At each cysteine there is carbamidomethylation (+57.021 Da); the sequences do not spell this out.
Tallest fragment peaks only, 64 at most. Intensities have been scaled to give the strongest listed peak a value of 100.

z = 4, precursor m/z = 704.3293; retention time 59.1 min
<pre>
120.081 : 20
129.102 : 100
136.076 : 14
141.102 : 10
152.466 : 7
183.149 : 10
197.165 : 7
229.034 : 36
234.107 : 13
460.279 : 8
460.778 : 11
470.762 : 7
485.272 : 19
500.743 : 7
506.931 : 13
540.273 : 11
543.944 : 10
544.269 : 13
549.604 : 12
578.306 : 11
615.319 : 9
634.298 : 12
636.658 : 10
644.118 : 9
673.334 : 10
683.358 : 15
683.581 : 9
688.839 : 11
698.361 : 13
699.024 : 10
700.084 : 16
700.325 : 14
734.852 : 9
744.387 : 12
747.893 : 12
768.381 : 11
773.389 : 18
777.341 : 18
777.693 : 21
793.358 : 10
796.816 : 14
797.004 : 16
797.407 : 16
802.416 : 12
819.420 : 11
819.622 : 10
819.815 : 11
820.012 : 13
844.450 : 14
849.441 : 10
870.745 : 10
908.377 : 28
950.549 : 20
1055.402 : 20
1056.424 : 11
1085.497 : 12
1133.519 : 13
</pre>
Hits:
  KLQDPFSLYRCHTIM[Oxidation]NCTRTCP, strong
Mods: oxidation on M15; Molecular formula: C118H188N36O36S4; Precursor error: +0.4 ppm; Backbone bonds with an ion: 6 of 21; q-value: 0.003; Source protein: Succinate dehydrogenase [ubiquinone] iron-sulfur subunit, mitochondrial (SDHB, P21912); Species: Homo sapiens; Measured neutral mass: 2813.288 Da; Residues the ladder does not order: K1-D4, P5-H12, N16-C17, T18-P22
Ion assignments:
- imm(F), 120.081
- imm(Y), 136.076
- b4, 485.272
- b13^3+, 549.604
- y5, 634.298
- precursor-NH3^4+, 700.084
- b12^2+, 773.389
- y18^3+, 777.341
- y7, 908.377
- y8, 1055.402

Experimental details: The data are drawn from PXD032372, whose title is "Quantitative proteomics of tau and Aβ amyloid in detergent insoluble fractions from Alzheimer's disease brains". Source species: Homo sapiens. Experimental condition: material: frontal cortex; clinical group: Alzheimer's disease. The protein sample was treated with Lys-N for digestion. Mass spectrometer: Orbitrap Eclipse. Fragmentation method: HCD.